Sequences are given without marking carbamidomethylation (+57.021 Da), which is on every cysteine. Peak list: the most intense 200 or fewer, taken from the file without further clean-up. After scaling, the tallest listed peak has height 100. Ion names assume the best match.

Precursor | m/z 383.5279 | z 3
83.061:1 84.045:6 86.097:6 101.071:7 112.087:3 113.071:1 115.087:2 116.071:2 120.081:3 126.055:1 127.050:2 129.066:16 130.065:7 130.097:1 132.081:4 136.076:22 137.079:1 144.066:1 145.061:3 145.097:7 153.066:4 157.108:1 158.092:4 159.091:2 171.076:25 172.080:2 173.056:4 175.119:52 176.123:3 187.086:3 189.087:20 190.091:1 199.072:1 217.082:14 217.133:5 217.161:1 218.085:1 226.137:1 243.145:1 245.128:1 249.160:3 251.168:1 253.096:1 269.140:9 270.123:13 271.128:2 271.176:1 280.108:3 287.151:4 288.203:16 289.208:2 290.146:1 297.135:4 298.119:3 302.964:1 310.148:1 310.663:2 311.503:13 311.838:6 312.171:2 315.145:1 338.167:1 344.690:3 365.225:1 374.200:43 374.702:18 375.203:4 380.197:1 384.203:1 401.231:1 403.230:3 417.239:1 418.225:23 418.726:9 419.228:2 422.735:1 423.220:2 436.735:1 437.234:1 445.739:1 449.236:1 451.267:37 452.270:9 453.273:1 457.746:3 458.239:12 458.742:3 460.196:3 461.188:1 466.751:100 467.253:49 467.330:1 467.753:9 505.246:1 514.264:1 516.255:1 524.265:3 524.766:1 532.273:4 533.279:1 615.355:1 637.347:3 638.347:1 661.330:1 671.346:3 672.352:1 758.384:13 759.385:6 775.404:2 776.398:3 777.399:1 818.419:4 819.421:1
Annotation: 175.119: y1; 290.146: y2; 403.230: y3; 532.273: y4; 344.690: y5 2+; 418.225: y6 2+; 466.751: y7 2+; 311.503: y7 3+; 524.265: y8 2+; 217.082: b2; 157.108: y1-H2O; 158.092: y1-NH3; 514.264: y4-H2O; 671.346: y5-NH3; 818.419: y6-NH3; 457.746: y7-H2O 2+; 458.239: y7-NH3 2+; 199.072: b2-H2O; 189.087: a2; 217.133: internal PF-CO; 245.128: internal PF; 401.231: internal PFR; 516.255: internal DPFR; 758.384: internal PFRELD; 84.045: Imm-E-H2O; 86.097: Imm-L/I; 112.087: Imm-R-NH3; 120.081: Imm-F; 176.123: y1 iso1; 190.091: a2 iso1; 218.085: b2 iso1; 311.838: y7 3+ iso1; 312.171: y7 3+ iso2; 418.726: y6 2+ iso1; 419.228: y6 2+ iso2; 458.742: y7-NH3 2+ iso1; 467.253: y7 2+ iso1; 467.753: y7 2+ iso2; 524.766: y8 2+ iso1; 533.279: y4 iso1; 672.352: y5-NH3 iso1; 759.385: internal PFRELD iso1; 819.421: y6-NH3 iso1
Peptide call: TDPFRELDR - 95%
Chemical formula: C49H77N15O17 | Monoisotopic mass: 1147.5622 Da | Matched intensity: 55% | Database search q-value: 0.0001 | Source protein: Molecular chaperone Hsp18 (Small heat shock protein) (Hsp18, Q0RIJ5) | Location: 5-13 | Species: Frankia alni

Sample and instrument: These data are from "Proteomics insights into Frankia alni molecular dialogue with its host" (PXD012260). organism=Frankia alni ACN14a. The protein sample was treated with trypsin for digestion. MS used: Q Exactive.